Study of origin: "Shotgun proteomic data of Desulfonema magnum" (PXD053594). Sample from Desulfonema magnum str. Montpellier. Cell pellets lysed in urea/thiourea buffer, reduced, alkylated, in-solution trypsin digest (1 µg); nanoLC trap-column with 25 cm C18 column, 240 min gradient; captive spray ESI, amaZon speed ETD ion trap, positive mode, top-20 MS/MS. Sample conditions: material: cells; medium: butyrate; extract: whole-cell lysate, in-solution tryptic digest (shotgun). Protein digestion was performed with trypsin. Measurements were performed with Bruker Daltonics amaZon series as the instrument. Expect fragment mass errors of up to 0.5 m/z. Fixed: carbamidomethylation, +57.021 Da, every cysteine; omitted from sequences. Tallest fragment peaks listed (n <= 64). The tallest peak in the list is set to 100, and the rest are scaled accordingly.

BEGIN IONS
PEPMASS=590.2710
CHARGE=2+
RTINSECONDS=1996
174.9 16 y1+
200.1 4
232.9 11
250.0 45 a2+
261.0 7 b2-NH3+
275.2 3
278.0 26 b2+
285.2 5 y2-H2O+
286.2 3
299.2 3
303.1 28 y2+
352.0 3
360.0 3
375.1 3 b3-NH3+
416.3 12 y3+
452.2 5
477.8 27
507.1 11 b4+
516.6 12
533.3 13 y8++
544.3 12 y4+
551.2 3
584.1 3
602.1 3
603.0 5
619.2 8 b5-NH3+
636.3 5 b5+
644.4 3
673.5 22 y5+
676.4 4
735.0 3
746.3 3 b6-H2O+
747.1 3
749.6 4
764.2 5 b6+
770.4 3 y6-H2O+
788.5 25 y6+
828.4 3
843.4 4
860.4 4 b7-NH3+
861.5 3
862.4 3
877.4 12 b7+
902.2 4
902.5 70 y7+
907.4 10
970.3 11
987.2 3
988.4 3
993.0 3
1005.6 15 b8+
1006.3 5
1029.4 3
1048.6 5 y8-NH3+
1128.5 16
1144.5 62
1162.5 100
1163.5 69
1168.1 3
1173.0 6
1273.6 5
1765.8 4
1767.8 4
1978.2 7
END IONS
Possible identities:
* NYNDEQLQR (almost certain, 99%)
Mods: none | Chemical formula: C48H74N16O19 | Calculated mass: 1178.5316 Da | Precursor error: -3.5 ppm | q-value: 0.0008 | Protein: Formate-tetrahydrofolate ligase (fhs, A0A975BTN9) | Neutral mass: 1178.527 Da | Order not fixed by the main ion series: none